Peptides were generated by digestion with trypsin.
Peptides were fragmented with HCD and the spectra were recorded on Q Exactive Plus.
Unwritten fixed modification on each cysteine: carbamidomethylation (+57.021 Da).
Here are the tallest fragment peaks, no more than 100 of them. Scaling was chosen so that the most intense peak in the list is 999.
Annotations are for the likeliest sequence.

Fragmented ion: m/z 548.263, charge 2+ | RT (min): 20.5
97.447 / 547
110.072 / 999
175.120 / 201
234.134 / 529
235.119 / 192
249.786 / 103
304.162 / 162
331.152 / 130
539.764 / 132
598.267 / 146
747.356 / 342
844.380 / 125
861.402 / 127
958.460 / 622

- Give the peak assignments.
    110.072 imm(H)
  175.120 y1
  235.119 b2
  304.162 y2
  331.152 b3-18
  747.356 y6
  844.380 y7-17
  861.402 y7
  958.460 y8

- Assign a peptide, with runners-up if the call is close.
  * HPNSVQEER (0.99)